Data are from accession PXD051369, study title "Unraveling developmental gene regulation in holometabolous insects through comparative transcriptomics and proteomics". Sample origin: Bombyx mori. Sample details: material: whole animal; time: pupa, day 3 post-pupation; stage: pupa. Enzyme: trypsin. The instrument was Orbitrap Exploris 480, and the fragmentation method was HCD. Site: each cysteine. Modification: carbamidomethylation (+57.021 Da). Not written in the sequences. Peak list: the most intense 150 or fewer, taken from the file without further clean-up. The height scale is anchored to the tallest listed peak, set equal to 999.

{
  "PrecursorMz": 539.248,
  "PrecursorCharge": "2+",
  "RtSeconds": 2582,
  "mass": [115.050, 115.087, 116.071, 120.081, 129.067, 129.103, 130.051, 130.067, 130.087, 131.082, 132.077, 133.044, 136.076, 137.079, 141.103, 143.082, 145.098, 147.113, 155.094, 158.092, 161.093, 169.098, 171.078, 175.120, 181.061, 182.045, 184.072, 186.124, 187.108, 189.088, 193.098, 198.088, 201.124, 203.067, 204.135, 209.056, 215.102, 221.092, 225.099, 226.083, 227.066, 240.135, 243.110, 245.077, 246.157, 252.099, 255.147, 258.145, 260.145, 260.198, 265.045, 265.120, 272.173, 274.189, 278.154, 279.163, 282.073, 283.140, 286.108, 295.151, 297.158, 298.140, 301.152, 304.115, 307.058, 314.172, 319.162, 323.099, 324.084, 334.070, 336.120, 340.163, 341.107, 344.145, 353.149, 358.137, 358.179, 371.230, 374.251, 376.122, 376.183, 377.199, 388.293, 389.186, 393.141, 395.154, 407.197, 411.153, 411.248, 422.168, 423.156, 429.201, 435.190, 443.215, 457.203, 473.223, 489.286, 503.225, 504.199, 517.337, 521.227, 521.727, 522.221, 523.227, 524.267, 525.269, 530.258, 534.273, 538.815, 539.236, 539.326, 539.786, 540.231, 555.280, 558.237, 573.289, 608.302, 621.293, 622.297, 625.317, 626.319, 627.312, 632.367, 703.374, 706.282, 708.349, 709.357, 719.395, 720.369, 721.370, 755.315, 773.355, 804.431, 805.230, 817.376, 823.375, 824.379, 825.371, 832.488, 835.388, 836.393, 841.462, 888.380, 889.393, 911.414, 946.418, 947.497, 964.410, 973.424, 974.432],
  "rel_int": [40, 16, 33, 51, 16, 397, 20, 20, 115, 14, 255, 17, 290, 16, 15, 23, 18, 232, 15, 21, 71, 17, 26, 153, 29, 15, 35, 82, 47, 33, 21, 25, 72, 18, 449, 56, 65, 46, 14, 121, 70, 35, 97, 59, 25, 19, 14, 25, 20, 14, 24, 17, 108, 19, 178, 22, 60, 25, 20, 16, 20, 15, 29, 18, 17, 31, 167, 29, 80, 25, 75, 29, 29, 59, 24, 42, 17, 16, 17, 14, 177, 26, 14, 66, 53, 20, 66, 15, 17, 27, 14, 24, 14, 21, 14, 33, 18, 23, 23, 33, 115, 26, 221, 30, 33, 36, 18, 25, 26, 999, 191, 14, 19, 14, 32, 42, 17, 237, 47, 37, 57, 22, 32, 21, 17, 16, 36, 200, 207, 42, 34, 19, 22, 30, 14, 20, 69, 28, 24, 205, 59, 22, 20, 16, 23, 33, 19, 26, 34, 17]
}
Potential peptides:
- NQDVVDEMK	very strong, 99%
Mods: none
Chemical formula: C43H72N12O18S
Intensity explained: 27%
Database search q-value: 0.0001
Species: Bombyx mori
Precursor neutral mass: 1076.481 Da
Order not shown by the fragments: N1-Q2
Explained peaks: 129.103 [y1-H2O] | 130.087 [y1-NH3] | 147.113 [y1] | 225.099 [b2-H2O] | 226.083 [b2-NH3] | 243.110 [b2] | 260.145 [y2-H2O] | 278.154 [y2] | 314.172 [int DVV] | 341.107 [b3-NH3] | 344.145 [int VDE] | 358.137 [b3] | 389.186 [y3-H2O] | 407.197 [y3] | 429.201 [int DVVD] | 443.215 [int VVDE] | 457.203 [b4] | 473.223 [y8-H2O²⁺] | 522.221 [y4] | 523.227 [y4 M+1] | 621.293 [y5] | 622.297 [y5 M+1] | 817.376 [y7-H2O] | 835.388 [y7] | 836.393 [y7 M+1] | 946.418 [y8-NH3]
Likely also present: TSDM(ox)TFMAR (2+, m/z 538.23): 175.120 [y1] | 189.088 [b2] | 246.157 [y2] | 304.115 [b3] | 377.199 [y3] | 524.267 [y4] | 625.317 [y5]